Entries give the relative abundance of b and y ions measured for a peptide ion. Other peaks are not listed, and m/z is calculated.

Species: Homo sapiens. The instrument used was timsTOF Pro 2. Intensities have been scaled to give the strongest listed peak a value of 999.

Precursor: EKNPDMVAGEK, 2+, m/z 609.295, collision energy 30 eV
258.145	236 "b2"
333.177	203 "y3"
372.188	701 "b3"
404.214	119 "y4"
469.241	121 "b4"
503.282	220 "y5"
584.267	57 "b5"
634.323	154 "y6"
715.308	92 "b6"
749.350	66 "y7"
814.376	57 "b7"
846.403	999 "y8"
885.413	27 "b8"
942.435	72 "b9"
960.445	378 "y9"
1071.478	211 "b10"

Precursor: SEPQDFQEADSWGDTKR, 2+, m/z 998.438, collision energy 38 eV
404.262	712 "y3"
576.310	999 "y5"
832.347	919 "b7"
849.421	678 "y7"
961.390	138 "b8"
964.448	436 "y8"
1682.740	115 "y14"

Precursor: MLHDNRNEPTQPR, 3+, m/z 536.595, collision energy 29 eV
245.132	72 "b2"
272.172	141 "y2"
299.669	160 "y5^2"
306.134	90 "b5^2"
382.191	190 "b3"
400.230	72 "y3"
441.206	102 "b7^2"
497.218	136 "b4"
501.278	113 "y4"
505.727	185 "b8^2"
556.284	156 "y9^2"
598.331	52 "y5"
613.797	197 "y10^2"
682.327	999 "y11^2"
727.373	82 "y6"
738.869	198 "y12^2"
767.362	56 "b6"
841.416	88 "y7"
1208.548	44 "b10"
1226.587	52 "y10"

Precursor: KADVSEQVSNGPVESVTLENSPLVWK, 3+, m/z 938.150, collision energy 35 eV
333.192	494 "y2"
593.827	431 "y10^2"
642.397	452 "y5"
729.429	568 "y6"
764.368	315 "b15^2"
813.902	715 "b16^2"
843.472	410 "y7"
857.436	463 "b8"
864.426	473 "b17^2"
944.468	568 "b9"
972.515	347 "y8"
1042.511	221 "b20^2"
1085.599	999 "y9"
1086.027	547 "b21^2"
1186.647	105 "y10"
1240.629	452 "b24^2"
1333.669	400 "b25^2"
1527.729	484 "b15"

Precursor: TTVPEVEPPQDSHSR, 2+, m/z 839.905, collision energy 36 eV
262.151	95 "y2"
302.171	180 "b3"
399.210	128 "y3"
399.224	97 "b4"
486.242	112 "y4"
528.266	122 "b5"
601.269	87 "y5"
627.335	289 "b6"
729.327	72 "y6"
756.377	378 "b7"
826.380	94 "y7"
853.430	75 "b8"
923.433	999 "y8"
950.483	59 "b9"
1052.476	347 "y9"
1078.542	67 "b10"
1151.544	30 "y10"
1193.568	31 "b11"
1280.587	46 "y11"
1280.600	65 "b12"
1377.639	210 "y12"
1476.708	38 "y13"

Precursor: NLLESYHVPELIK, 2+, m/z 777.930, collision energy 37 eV
557.293	571 "b5"
599.376	885 "y5"
698.445	699 "y6"
720.356	685 "b6"
835.504	956 "y7"
857.415	485 "b7"
956.484	956 "b8"
998.567	999 "y8"
1085.599	599 "y9"
1182.579	185 "b10"
1214.642	385 "y10"
1295.663	814 "b11"
1327.726	157 "y11"
1408.747	171 "b12"

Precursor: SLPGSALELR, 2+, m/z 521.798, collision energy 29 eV
288.203	527 "y2"
417.246	751 "y3"
442.230	104 "b5"
513.267	456 "b6"
530.330	192 "y4"
601.367	559 "y5"
626.351	232 "b7"
688.399	304 "y6"
745.420	999 "y7"
755.393	376 "b8"
842.473	903 "y8"
868.477	408 "b9"

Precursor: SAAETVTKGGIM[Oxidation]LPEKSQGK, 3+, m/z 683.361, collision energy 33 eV
230.114	381 "b3"
387.211	645 "y7^2"
419.225	518 "y4"
547.320	191 "y5"
559.272	245 "b6"
581.792	708 "b12^2"
630.834	381 "y12^2"
660.320	200 "b7"
676.362	518 "y6"
745.406	999 "y14^2"
773.415	627 "y7"
788.415	863 "b8"
794.940	608 "y15^2"
845.436	436 "b9"
845.464	754 "y16^2"
886.499	454 "y8"
909.985	654 "y17^2"
945.504	472 "y18^2"
1015.542	481 "b11"
1203.640	427 "y11"
1260.662	327 "y12"

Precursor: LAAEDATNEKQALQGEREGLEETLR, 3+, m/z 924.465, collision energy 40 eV
500.235	999 "b5"
551.796	663 "y9^2"
644.828	672 "y11^2"
647.336	205 "y5"
672.320	197 "b7"
708.857	737 "y12^2"
765.400	254 "y13^2"
786.363	393 "b8"
800.918	295 "y14^2"
817.441	590 "y7"
864.947	385 "y15^2"
915.405	344 "b9"
928.995	655 "y16^2"
946.484	459 "y8"
993.516	565 "y17^2"
1050.538	426 "y18^2"
1101.062	606 "y19^2"
1102.585	393 "y9"
1127.551	590 "b21^2"
1136.580	819 "y20^2"
1194.094	581 "y21^2"
1242.596	753 "b12"
1258.615	410 "y22^2"
1294.133	590 "y23^2"

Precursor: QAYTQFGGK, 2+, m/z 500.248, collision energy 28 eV
261.156	292 "y3"
363.166	199 "b3"
408.224	963 "y4"
464.214	164 "b4"
536.283	614 "y5"
592.273	22 "b5"
637.330	999 "y6"
800.394	827 "y7"
853.384	122 "b8"
871.431	207 "y8"

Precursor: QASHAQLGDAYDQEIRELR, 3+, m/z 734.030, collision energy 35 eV
288.203	430 "y2"
397.201	250 "b8^2"
417.246	139 "y3"
424.194	238 "b4"
454.715	302 "b9^2"
472.270	552 "y7^2"
495.231	250 "b5"
571.765	476 "b11^2"
611.315	302 "y9^2"
623.290	418 "b6"
646.833	999 "y10^2"
732.857	383 "y12^2"
736.374	290 "b7"
789.400	424 "y13^2"
815.473	285 "y6"
853.429	366 "y14^2"
888.947	773 "y15^2"
892.422	395 "b16^2"
908.422	372 "b9"
943.532	389 "y7"
956.943	250 "b17^2"
957.477	267 "y16^2"
979.459	232 "b10"
1000.993	441 "y17^2"
1036.511	302 "y18^2"
1058.559	441 "y8"
1257.549	203 "b12"